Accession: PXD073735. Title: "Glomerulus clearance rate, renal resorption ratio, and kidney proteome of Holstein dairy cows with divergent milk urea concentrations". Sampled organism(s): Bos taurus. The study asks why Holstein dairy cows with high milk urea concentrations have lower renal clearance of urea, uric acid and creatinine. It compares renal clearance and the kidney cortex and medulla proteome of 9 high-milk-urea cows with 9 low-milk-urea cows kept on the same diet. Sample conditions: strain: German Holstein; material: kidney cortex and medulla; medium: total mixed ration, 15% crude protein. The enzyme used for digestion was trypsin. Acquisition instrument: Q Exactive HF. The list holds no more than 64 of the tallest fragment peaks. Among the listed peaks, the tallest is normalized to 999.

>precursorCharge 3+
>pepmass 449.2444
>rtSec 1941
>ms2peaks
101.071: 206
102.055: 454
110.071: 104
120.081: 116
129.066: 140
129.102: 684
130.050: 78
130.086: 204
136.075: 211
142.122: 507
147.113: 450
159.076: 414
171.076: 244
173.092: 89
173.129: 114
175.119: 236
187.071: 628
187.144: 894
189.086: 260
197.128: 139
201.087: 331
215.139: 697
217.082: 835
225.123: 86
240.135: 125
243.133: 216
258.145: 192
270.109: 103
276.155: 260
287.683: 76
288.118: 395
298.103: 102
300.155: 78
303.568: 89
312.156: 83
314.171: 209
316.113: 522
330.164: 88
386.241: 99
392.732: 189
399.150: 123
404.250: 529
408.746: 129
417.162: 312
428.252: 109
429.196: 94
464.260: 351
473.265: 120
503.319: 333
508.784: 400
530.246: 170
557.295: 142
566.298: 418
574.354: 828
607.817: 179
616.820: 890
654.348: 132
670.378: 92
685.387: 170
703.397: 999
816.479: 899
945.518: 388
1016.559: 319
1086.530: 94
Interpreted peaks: {"y6": 703.397, "y7": 816.479, "a2": 187.144, "y11^2": 616.820, "int TD": 217.082, "y5": 574.354, "b2": 215.139, "y1-18": 129.102, "int DA": 187.071, "y3": 404.250, "int DAE": 316.113, "imm. E": 102.055, "y1": 147.113, "y10^2": 566.298, "int DA-28": 159.076, "y9^2": 508.784, "int TDA": 288.118, "y8": 945.518, "y8-18^2": 464.260, "y4": 503.319, "int AE": 201.087, "y9": 1016.559, "int TDAE": 417.162, "int TD-28": 189.086, "y2": 276.155, "int EL": 243.133, "int AEL": 314.171, "y1-17": 130.086, "y2-18": 258.145, "y11-18^2": 607.817, "b5": 530.246, "y6-18": 685.387, "y10-18^2": 557.295, "b2-18": 197.128, "y7^2": 408.746, "y8^2": 473.265, "int EAVK": 428.252, "int TDA-18": 270.109, "int DAE-18": 298.103, "y3-18": 386.241, "int DAEL": 429.196, "int AE-28": 173.092, "b3": 330.164, "int EL-18": 225.123, "b3-18": 312.156, "int EAV": 300.155, "y5^2": 287.683}
Putative peptide: ITDAELEAVKEK
Confidence: 99%
PTMs: none; Calculated mass: 1344.7137 Da; Precursor error: -1.7 ppm; Intensity explained: 85%; Bonds covered: 11 of 11; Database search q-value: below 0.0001; Protein: Solute carrier family 12 member 1 (SLC12A1, A0AAA9RWL3); Organism: Bos taurus; Order not shown by the fragments: none